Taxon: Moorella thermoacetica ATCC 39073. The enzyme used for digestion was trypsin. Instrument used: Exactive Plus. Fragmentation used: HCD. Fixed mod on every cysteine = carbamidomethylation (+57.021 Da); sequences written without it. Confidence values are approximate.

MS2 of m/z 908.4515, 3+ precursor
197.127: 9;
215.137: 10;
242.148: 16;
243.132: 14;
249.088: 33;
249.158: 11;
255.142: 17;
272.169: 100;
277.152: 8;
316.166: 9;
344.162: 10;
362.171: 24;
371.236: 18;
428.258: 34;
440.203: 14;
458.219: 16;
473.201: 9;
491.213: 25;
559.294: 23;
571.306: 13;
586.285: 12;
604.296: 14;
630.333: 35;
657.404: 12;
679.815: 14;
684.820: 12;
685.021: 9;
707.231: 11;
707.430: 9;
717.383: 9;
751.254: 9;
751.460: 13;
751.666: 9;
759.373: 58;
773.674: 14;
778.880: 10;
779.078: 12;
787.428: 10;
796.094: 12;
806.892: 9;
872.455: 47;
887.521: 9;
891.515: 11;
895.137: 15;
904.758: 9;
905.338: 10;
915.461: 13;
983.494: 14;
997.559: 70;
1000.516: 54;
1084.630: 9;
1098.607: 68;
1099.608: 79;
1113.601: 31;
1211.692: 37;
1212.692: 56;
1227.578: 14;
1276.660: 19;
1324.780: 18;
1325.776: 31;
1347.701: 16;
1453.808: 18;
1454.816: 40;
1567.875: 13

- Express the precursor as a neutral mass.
  The neutral mass is 2722.333 Da, from (m/z − 1.00728) × 3.

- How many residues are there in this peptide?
  25 amino acid residues.

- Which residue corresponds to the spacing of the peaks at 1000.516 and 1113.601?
  A gap of 113.085 fits leucine or isoleucine (L/I), residue mass 113.084.

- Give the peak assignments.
  y_2+ +PR = 272.17; y_3+ +V = 371.24; y_4+ +G = 428.26; y_5+ +M = 559.29; y_6+ +A = 630.33; y_7+ +E = 759.37; y_8+ +L = 872.46; y_9+ +Q = 1000.52; y_10+ +L = 1113.60; y_11+ +Y = 1276.66; y_12+ +A = 1347.70; b_4+ = 458.22; b_5+ +L = 571.31; y_2-NH3+ = 255.14; y_9-NH3+ = 983.49; b_4-H2O+ = 440.20; b_12-H2O+ = 1227.58

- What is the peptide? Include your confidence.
  IDQTLTQDATGTMAYLQLEAMGVPR, 0.99

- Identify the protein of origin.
  Aconitase (Moth_1882, Q2RHA7), residues 29 to 53 (other genes whose proteins hold it: 1).